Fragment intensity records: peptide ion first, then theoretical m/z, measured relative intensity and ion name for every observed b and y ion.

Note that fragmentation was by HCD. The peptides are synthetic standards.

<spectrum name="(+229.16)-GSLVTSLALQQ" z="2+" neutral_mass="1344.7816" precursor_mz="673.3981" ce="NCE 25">
<mz>147.076 275.135 388.219 459.256 487.308 586.376 687.424 774.456 887.540 958.577 1071.661 1199.720</mz>
<intensity>37 50 19 9 3 15 12 22 33 100 76 26</intensity>
<assignment>"y1" "y2" "y3" "y4" "b3" "b4" "b5" "b6" "b7" "b8" "b9" "b10"</assignment>
</spectrum>

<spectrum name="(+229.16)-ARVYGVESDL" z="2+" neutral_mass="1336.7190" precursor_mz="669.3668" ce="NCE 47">
<mz>132.102 247.129 301.207 334.161 388.734 438.269 457.308 502.790 546.306 556.377 603.819 719.440 776.462 875.530 1004.573 1206.632</mz>
<intensity>90 61 54 5 100 37 44 59 12 10 20 15 61 17 12 5</intensity>
<assignment>"y1" "y2" "b1" "y3" "b5^2+" "b6^2+" "b2" "b7^2+" "b8^2+" "b3" "b9^2+" "b4" "b5" "b6" "b7" "b9"</assignment>
</spectrum>

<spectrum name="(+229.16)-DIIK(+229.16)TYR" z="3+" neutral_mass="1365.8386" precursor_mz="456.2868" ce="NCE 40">
<mz>175.119 338.182 345.197 398.748 439.230 455.290 458.281 464.815 511.832 515.339 571.365 796.488 909.572</mz>
<intensity>100 14 82 6 13 11 77 63 41 21 34 5 4</intensity>
<assignment>"y1" "y2" "b1" "y4^2+" "y3" "y5^2+" "b2" "b4^2+" "y6^2+" "b5^2+" "b3" "y4" "y5"</assignment>
</spectrum>

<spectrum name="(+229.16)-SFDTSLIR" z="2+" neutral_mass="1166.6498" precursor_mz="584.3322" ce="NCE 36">
<mz>175.119 288.203 317.202 401.287 464.271 488.319 579.298 589.367 680.345 704.394 767.377 851.462 880.461 993.545</mz>
<intensity>95 6 14 4 7 5 79 100 14 7 62 13 50 19</intensity>
<assignment>"y1" "y2" "b1" "y3" "b2" "y4" "b3" "y5" "b4" "y6" "b5" "y7" "b6" "b7"</assignment>
</spectrum>

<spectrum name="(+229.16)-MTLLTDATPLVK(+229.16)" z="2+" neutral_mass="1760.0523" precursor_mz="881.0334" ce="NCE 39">
<mz>361.211 376.276 462.258 475.344 575.342 588.428 685.481 688.427 786.529 789.474 857.566 904.501 972.593 975.538 1073.640 1076.586 1186.724 1286.723 1299.808 1385.791 1400.856</mz>
<intensity>56 100 64 35 61 4 80 37 12 10 19 41 7 19 12 21 7 4 3 3 3</intensity>
<assignment>"b1" "y1" "b2" "y2" "b3" "y3" "y4" "b4" "y5" "b5" "y6" "b6" "y7" "b7" "y8" "b8" "y9" "b10" "y10" "b11" "y11"</assignment>
</spectrum>